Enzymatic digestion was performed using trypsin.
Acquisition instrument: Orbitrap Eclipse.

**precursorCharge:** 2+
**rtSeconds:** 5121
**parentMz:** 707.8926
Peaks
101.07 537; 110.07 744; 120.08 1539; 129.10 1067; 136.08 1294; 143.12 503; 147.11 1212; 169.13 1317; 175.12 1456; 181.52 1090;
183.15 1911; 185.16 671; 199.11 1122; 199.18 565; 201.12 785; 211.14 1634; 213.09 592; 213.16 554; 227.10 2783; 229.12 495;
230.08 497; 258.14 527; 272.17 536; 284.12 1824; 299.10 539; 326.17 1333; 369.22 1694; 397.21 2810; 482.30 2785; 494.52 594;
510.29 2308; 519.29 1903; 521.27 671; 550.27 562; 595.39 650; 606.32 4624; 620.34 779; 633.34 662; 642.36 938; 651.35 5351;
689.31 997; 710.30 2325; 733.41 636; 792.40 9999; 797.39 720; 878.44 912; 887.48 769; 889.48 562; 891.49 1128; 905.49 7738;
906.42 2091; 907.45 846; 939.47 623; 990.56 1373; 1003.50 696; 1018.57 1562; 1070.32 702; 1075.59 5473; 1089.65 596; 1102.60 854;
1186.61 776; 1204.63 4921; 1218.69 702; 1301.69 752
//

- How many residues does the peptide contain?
  13 residues in total.

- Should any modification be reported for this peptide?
  Negative.

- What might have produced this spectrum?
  {"LPEGLLWSGSLSR": "90%"}

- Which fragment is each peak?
  175.12	y1
183.15	a2
199.11	internal PE-CO
201.12	internal SL
211.14	b2
227.10	internal PE
258.14	internal GSL
284.12	internal PEG
369.22	a4
397.21	b4
482.30	a5
510.29	b5
519.29	y5
606.32	y6
651.35	y12++
792.40	y7
887.48	y8-H2O
905.49	y8
1018.57	y9
1075.59	y10
1204.63	y11
1301.69	y12